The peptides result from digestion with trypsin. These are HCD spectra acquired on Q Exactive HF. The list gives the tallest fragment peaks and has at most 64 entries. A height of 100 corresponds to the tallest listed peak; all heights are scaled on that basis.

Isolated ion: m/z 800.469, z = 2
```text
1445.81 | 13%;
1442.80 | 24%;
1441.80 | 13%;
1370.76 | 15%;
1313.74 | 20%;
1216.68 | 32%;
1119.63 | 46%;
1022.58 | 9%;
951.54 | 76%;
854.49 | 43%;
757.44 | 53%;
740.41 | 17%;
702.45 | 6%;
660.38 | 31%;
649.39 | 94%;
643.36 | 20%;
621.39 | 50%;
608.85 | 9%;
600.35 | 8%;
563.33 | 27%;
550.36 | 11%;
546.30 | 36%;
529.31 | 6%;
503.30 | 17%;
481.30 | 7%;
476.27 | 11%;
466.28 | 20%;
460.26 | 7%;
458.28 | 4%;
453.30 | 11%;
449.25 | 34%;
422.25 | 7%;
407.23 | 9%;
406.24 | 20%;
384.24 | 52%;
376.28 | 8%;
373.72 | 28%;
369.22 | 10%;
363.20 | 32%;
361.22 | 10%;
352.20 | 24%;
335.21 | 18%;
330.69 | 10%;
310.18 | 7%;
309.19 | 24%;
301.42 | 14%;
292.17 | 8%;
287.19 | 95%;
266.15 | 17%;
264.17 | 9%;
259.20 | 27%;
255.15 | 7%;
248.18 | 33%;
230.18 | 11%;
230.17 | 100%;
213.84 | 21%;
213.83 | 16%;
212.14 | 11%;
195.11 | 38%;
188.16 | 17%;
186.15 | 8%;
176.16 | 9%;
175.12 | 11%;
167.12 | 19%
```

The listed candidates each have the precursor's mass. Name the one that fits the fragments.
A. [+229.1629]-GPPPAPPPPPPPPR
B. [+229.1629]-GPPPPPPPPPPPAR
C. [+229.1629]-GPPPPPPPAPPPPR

A - [+229.1629]-GPPPAPPPPPPPPR. Matches among the b and y ions: 18 for A, 9 for B and 12 for C.

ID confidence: 99%
Identified fragments: y1 +R at 175.12, y3 +PP at 369.22, y4 +P at 466.28, y5 +P at 563.33, y6 +P at 660.38, y7 +P at 757.44, y8 +P at 854.49, y9 +P at 951.54, y9^2 at 476.27, y10 +A at 1022.58, y11 +P at 1119.63, y12 +P at 1216.68, y12^2 at 608.85, y13 +P at 1313.74, b1 +[+229.1629]-G at 287.19, b2 +P at 384.24, b3 +P at 481.30, b5 +PA at 649.39, y2-NH3 at 255.15, y3-NH3 at 352.20, y4-NH3 at 449.25, y5-NH3 at 546.30, y6-NH3 at 643.36, y7-NH3 at 740.41, a1 at 259.20, a3 at 453.30, a5 at 621.39, int. PP-CO at 167.12, int. PP at 195.11, int. PPA at 266.15, int. PPP at 292.17, int. PPPA at 363.20, int. PPPAP at 460.26, tag ion at 230.17